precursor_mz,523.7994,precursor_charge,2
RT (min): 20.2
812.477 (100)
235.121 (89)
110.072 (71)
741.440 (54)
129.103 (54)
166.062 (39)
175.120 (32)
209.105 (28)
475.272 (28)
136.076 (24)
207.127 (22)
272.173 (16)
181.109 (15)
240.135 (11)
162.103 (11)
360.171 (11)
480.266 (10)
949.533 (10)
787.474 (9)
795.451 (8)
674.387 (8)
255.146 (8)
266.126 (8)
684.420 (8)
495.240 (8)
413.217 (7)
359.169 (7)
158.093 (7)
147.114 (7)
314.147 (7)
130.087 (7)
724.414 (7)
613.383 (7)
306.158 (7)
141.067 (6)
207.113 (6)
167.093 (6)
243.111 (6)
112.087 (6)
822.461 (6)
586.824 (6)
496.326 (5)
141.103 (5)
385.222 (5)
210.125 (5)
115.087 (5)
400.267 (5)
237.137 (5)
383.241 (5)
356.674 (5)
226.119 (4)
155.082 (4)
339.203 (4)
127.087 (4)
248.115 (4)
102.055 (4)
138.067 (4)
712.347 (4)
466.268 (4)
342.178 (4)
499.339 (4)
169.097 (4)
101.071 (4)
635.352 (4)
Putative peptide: PHAGANVKPR (prob. 0.99)
PTMs: none
Calculated monoisotopic mass: 1045.5781 Da
Mass error: +5.9 ppm
Intensity explained: 63%
Bonds covered: 9 of 9
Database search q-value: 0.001
Protein: Zinc finger C2HC domain-containing protein 1A (ZC2HC1A, Q96GY0)
Taxon: Homo sapiens
Precursor neutral mass: 1045.584 Da
Order taken from the database: none
Fragment ions:
ion	m/z
immonium H	110.072
immonium R-17	112.087
y1-17	158.093
y1	175.120
HA-28 internal	181.109
a2	207.127
HA internal	209.105
b2	235.121
GAN internal	243.111
y2-17	255.146
HAG internal	266.126
y2	272.173
b3	306.158
AGAN internal	314.147
GANV internal	342.178
y3-17	383.241
y3	400.267
y9^2+	475.272
y4	499.339
y5	613.383
y6	684.420
y7-17	724.414
y7	741.440
y8-17	795.451
y8	812.477
y9	949.533

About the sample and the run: The sample derives from Homo sapiens. The sample: strain: HEK293T; material: cytoplasmic fraction; extract: anti-SFPQ immunoprecipitation. Enzyme used for proteolysis: trypsin. Acquisition details: instrument LTQ Orbitrap Elite, fragmentation HCD.